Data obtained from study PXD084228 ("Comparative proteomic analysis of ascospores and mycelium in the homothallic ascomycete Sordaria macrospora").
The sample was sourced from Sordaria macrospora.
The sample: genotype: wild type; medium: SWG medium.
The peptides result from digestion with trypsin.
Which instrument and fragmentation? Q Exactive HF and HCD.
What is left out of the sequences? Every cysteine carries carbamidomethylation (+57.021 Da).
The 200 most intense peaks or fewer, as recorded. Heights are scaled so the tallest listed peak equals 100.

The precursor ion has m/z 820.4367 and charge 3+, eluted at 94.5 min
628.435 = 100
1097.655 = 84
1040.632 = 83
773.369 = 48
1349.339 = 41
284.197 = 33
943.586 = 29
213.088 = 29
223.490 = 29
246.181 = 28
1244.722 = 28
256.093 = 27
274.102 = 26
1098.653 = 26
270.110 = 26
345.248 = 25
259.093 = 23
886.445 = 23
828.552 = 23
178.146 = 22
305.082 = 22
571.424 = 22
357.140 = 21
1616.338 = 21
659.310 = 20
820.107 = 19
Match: N(+0.98)GTVSLEALEEAFGPDSLGILVVK (0.95)
Chemical formula: C110H179N25O38 | Calculated monoisotopic mass: 2458.2843 Da | Precursor error: +1.6 ppm | Intensity explained: 80% | Observed mass: 2458.288 Da
Ions assigned:
246.181,y2
345.248,y3
571.424,y5
628.435,y6
828.552,y8
943.586,y9
1040.632,y10
1097.655,y11
1244.722,y12
274.102,b3
773.369,b8
886.445,b9
256.093,b3-H2O
213.088,int(PD)
259.093,int(EE)
270.110,int(GPD)
284.197,int(LGI)
357.140,int(GPDS)
1098.653,y11 isotope